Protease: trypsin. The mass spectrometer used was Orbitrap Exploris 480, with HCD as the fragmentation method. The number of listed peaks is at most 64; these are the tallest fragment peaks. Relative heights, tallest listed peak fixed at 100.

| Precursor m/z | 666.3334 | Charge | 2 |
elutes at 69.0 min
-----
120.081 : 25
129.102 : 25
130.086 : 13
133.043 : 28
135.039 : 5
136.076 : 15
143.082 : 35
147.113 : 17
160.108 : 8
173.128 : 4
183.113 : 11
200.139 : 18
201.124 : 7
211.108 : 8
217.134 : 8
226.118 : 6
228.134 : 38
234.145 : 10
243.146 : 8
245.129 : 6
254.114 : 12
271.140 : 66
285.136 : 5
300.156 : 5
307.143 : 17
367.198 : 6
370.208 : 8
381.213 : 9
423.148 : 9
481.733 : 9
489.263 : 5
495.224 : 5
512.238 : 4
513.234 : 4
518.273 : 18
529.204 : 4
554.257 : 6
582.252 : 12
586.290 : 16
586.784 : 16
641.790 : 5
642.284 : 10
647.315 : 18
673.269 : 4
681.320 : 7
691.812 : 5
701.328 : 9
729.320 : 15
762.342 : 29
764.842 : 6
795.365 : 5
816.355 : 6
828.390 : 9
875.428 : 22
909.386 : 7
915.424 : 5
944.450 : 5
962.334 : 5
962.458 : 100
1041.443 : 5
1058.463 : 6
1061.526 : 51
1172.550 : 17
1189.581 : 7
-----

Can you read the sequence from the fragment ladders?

The 2+ precursor at m/z 666.3334 corresponds to a neutral mass of 1330.652 Da.

y ladder from the C-terminus, baseline water + proton = 19.018:
y1 147.113: +128.095 = K
y2 234.145: +87.032 = S
y3 381.213: +147.068 = F
y4 518.273: +137.060 = H
y5 647.315: +129.042 = E
y6 762.342: +115.027 = D
y7 875.428: +113.086 = L/I
y8 962.458: +87.030 = S
y9 1061.526: +99.068 = V
y10 1189.581: +128.055 = Q
Gap from the last y ion to MH+: 142.08 = maybe A + A

In the b series, reading runs from the N-terminus and begins at a proton (1.007):
b ion 143.082: +142.075 = maybe A + A
b ion 271.140: +128.058 = Q
b ion 370.208: +99.068 = V

Combined: <142.075>QVSLDEHFSK. These steps give only the mass of each gap. L stands for leucine or isoleucine, which have the same mass.

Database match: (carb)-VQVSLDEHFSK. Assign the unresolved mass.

- (carb)-V: calculated 142.074, observed 142.075
The whole peptide comes to 1330.652 Da, against 1330.652 measured.

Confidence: strong
Fragment assignments: 120.081 [immonium F], 129.102 [y1-H2O], 130.086 [y1-NH3], 143.082 [b1], 147.113 [y1], 173.128 [internal-SL-CO], 183.113 [internal-SL-H2O], 200.139 [internal-QV-CO], 201.124 [internal-SL], 228.134 [internal-QV], 234.145 [y2], 243.146 [a2], 254.114 [b2-NH3], 271.140 [b2], 285.136 [internal-HF], 370.208 [b3], 381.213 [y3], 481.733 [y8++], 518.273 [y4], 529.204 [internal-DEHF], 586.290 [y10-H2O++], 586.784 [y10-NH3++], 647.315 [y5], 762.342 [y6], 875.428 [y7], 944.450 [y8-H2O], 962.458 [y8], 1061.526 [y9], 1172.550 [y10-NH3], 1189.581 [y10]